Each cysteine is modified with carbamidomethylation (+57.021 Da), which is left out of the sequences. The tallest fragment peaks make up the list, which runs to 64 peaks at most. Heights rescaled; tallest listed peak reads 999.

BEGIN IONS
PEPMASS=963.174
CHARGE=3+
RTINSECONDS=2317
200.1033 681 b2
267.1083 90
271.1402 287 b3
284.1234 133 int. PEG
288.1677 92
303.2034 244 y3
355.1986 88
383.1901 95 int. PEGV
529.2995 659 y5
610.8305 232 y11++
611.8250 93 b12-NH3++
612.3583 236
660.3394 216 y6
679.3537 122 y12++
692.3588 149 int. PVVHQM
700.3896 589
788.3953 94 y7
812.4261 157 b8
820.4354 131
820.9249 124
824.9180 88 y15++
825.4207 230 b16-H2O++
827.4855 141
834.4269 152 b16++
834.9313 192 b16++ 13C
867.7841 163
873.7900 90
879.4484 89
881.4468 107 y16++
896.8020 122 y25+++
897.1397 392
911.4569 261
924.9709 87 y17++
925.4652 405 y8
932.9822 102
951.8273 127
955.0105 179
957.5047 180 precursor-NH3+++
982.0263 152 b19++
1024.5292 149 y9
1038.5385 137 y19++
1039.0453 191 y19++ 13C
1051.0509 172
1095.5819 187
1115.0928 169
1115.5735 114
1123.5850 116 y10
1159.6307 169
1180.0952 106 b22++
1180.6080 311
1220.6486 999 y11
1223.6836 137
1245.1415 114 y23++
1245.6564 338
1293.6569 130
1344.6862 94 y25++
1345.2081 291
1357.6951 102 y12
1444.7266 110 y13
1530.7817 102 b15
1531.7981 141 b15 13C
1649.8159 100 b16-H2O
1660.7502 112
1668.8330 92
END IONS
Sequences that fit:
- AQAQGDKLNLSLGFSHPVVHQMPEGVK [high, 99%]
Modified residues: none
Chemical formula: C127H203N37O38S
Calculated mass: 2886.4810 Da
Matched intensity: 59%
Cleavages seen: 17 of 26
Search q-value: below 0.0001
Neutral mass: 2886.500 Da

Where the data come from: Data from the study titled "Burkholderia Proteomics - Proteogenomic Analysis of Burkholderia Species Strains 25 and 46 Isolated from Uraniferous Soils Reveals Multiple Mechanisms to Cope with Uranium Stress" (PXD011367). Organism(s): Burkholderia sp. H5.7(2011). Sample conditions: strain: SRS-46; genome: SAMN08567954; material: cells; treatment: untreated (no uranium); dose: 0 µM uranium; time: 1 day; medium: 4 M medium with 0.04% yeast extract. The digestion used trypsin. The measurements were made on Q Exactive.